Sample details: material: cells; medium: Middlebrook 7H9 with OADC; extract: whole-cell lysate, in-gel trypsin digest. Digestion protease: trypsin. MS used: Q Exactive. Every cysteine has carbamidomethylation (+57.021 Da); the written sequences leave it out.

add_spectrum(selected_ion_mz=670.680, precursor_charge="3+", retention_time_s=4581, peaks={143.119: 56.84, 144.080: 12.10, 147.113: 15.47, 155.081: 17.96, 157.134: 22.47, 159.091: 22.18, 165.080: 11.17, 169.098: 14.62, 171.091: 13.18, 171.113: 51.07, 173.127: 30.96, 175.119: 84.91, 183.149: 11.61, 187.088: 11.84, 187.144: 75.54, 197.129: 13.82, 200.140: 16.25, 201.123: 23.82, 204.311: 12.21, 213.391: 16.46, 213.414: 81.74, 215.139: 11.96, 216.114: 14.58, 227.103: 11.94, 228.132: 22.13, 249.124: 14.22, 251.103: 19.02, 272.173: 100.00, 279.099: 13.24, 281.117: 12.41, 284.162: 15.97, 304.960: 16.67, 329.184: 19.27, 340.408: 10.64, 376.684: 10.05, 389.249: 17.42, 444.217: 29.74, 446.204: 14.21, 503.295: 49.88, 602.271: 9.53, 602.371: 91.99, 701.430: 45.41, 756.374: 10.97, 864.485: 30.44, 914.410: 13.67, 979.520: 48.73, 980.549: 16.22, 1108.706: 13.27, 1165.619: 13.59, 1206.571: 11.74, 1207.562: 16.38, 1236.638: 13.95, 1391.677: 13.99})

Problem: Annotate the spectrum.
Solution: 602.371 is y_5, 175.119 is y_1, 187.144 is internal-TL-CO, 143.119 is a_2, 171.113 is b_2, 503.295 is y_4, 979.520 is y_8, 701.430 is y_6, 864.485 is y_7, 228.132 is b_3, 329.184 is b_4, 251.103 is internal-DY-CO, 155.081 is internal-PG, 389.249 is y_3, 200.140 is a_3, 446.204 is internal-PGYQ, 1236.638 is y_11, 197.129 is internal-TL-H2O, 1165.619 is y_10, 279.099 is internal-DY, 215.139 is internal-TL, 756.374 is b_8-H2O

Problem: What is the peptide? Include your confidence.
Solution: AVGTPGYQASVDYVVNTLR
Assignment confidence: 0.99

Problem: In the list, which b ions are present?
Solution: b2, b3 and b4.

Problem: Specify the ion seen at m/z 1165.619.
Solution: The ion y_10 accounts for m/z 1165.619: the last 10 residues (SVDYVVNTLR), charge 1+.